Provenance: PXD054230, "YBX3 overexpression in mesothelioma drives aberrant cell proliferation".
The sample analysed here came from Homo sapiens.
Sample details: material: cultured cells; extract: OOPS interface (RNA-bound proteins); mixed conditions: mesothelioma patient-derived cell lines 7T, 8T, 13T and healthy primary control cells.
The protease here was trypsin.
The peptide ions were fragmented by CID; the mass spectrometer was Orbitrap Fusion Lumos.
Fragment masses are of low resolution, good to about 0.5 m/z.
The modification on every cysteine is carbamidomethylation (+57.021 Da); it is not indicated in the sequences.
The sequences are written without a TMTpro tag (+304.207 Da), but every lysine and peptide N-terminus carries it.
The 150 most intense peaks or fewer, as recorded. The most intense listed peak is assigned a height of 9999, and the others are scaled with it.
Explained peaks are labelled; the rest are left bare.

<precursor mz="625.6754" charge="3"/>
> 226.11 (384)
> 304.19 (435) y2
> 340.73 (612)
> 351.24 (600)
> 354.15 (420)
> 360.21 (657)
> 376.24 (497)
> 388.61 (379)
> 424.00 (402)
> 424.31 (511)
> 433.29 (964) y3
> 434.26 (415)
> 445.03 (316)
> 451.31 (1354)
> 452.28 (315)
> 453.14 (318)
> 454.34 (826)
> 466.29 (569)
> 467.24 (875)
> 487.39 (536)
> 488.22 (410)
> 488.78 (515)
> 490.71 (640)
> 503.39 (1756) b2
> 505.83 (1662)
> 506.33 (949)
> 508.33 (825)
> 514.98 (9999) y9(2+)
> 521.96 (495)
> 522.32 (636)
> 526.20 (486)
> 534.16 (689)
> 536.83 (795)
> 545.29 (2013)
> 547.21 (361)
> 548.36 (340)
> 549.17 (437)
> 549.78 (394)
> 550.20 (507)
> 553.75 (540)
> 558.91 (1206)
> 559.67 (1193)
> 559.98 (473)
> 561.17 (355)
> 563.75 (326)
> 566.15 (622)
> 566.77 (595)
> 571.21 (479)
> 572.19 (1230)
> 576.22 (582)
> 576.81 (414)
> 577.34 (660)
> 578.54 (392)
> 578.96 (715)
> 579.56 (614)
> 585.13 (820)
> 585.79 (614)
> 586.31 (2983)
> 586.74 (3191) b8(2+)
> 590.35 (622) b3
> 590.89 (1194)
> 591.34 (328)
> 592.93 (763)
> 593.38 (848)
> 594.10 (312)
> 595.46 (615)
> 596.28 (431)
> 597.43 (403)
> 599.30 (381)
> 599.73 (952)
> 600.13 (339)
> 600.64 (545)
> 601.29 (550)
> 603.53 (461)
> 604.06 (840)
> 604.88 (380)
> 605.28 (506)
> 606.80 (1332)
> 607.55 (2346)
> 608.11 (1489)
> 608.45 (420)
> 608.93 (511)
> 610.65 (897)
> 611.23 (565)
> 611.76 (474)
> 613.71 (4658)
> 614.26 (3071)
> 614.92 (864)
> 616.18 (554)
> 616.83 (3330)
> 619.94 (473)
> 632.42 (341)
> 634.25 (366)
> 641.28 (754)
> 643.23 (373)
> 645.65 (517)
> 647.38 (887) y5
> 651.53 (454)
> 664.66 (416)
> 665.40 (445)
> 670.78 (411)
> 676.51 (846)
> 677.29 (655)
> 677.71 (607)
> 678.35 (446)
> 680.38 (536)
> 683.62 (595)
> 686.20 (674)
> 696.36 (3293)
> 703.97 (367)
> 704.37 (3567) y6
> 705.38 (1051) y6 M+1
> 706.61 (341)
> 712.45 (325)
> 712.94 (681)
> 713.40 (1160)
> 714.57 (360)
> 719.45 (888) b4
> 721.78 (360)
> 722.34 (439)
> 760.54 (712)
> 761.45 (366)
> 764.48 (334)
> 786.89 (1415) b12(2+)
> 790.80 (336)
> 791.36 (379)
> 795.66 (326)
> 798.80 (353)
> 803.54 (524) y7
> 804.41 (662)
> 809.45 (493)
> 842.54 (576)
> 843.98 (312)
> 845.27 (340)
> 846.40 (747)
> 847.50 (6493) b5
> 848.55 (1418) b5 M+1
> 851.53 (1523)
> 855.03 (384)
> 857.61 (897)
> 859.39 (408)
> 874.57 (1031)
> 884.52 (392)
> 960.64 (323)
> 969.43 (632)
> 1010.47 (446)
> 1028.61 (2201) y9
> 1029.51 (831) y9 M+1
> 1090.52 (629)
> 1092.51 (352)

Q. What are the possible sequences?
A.
1. VVSEQPQVGTLEER (firm)

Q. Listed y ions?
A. y2, y3, y5, y6, y7 and y9.